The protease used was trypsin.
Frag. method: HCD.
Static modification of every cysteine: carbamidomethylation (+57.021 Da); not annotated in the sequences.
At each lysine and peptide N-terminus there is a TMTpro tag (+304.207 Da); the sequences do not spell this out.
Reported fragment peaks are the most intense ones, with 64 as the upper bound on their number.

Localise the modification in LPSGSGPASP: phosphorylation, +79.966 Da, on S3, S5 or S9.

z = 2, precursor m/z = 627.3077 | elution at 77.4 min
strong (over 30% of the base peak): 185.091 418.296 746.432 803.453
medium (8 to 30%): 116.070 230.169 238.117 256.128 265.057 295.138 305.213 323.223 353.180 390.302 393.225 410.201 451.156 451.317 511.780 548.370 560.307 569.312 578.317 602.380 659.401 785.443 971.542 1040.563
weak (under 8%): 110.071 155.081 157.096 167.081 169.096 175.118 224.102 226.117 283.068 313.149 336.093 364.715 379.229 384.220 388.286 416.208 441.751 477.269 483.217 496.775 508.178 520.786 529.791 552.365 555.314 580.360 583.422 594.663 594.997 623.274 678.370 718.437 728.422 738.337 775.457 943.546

So it is S9: LPSGSGPAS(ph)P. Agreement with y4 at 451.156, b5 at 746.432 and b6 at 803.453 is found for S9 but not for S5. With the modification on S9 there is a fit to b3 at 602.380, b5 at 746.432 and b6 at 803.453; with it on S3 there is not.

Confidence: 99%
Peak annotations: 116.070 [y1] | 155.081 [int. GP] | 169.096 [int. PA] | 185.091 [y2-H3PO4] | 226.117 [int. GPA] | 256.128 [y3-H3PO4] | 265.057 [y2-H2O] | 283.068 [y2] | 305.213 [tag ion] | 313.149 [int. SGPA] | 336.093 [y3-H2O] | 353.180 [y4-H3PO4] | 390.302 [a1] | 410.201 [y5-H3PO4] | 418.296 [b1] | 451.156 [y4] | 483.217 [int. PSGSGP] | 508.178 [y5] | 578.317 [prec-H3PO4^2] | 602.380 [b3] | 659.401 [b4] | 718.437 [a5] | 728.422 [b5-H2O] | 738.337 [y9-H3PO4] | 746.432 [b5] | 775.457 [a6] | 785.443 [b6-H2O] | 803.453 [b6] | 943.546 [a8] | 971.542 [b8] | 1040.563 [b9-H3PO4]